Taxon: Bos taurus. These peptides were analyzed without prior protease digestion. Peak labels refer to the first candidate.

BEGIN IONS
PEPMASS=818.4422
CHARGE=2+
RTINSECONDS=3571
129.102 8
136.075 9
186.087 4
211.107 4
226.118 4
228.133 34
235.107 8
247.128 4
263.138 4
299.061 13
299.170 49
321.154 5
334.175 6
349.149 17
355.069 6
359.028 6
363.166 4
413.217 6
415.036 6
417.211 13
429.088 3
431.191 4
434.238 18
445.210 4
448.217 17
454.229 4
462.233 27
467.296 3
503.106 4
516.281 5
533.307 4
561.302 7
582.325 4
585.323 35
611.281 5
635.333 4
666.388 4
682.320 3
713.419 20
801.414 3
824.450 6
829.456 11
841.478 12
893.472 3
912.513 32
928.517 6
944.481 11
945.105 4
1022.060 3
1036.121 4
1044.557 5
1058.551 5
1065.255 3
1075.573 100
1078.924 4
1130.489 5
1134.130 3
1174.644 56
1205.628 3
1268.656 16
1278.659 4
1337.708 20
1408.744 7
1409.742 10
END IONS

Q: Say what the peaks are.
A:
136.075,Y immonium
186.087,int(NA)
211.107,b2-NH3
226.118,int(PQ)
228.133,b2
235.107,int(AY)
247.128,y2
263.138,int(YV)
299.170,b3
334.175,int(AYV)
349.149,int(NAY)
363.166,int(YAQ)
434.238,a4
445.210,b4-NH3
448.217,int(NAYV)
454.229,int(PQLD)
462.233,b4
467.296,int(KPQL)
533.307,a5
561.302,b5
585.323,y5
713.419,y6
824.450,y7-NH3
841.478,y7
912.513,y8
1058.551,y9-NH3
1075.573,y9
1174.644,y10
1337.708,y11
1408.744,y12
1409.742,y12 iso1

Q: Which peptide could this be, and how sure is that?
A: INAYVYAQKPQLDI [confident, 99%]

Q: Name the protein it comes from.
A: Probable phospholipid-transporting ATPase IIB (ATP9B, A1A4J6), residues 297 to 310.

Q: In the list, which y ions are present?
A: y2, y5, y6, y7, y8, y9, y10, y11 and y12.